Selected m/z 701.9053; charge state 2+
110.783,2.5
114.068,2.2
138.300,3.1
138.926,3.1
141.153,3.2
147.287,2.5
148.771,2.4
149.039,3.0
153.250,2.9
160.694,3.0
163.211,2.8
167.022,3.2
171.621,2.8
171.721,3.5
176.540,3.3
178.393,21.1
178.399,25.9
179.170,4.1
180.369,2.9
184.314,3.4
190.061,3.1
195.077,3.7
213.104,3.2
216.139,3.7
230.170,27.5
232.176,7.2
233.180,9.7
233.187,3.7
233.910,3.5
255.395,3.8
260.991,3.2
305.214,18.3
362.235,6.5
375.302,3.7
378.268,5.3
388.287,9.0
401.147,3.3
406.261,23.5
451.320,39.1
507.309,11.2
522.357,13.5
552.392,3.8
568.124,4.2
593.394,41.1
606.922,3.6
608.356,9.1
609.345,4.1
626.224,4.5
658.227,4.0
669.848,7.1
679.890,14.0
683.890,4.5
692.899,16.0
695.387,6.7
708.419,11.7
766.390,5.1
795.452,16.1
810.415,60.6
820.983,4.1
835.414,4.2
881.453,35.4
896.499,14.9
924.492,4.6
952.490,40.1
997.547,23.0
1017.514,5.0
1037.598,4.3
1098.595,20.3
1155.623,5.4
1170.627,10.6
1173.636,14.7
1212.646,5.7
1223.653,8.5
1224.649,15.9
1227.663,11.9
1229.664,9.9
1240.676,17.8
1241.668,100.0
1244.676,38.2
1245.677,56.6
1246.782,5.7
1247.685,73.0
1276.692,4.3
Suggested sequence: [TMTpro]-TTTSDAAK[TMTpro]
Estimated probability: 99%
Molecular formula: C47[13C]14H105N11[15N]4O21; Bonds covered: 7 of 7; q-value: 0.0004; Species: Saccharomyces cerevisiae; Order taken from the database: none
Peak labels:
305.214 → intact tag
378.268 → a1
406.261 → b1
451.320 → y1
507.309 → b2
522.357 → y2
593.394 → y3
608.356 → b3
692.899 → p-18(2+)
695.387 → b4
708.419 → y4
795.452 → y5
810.415 → b5
881.453 → b6
896.499 → y6
924.492 → a7
952.490 → b7
997.547 → y7

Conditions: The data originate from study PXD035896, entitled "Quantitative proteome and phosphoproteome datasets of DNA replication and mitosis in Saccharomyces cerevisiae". organism=Saccharomyces cerevisiae. Sample conditions: strain: W303; material: cells; genotype: wild type; medium: YEPD (yeast extract, peptone, glucose); method: TMT isobaric labelling. The proteins had been digested by trypsin. For these spectra the fragmentation method was HCD.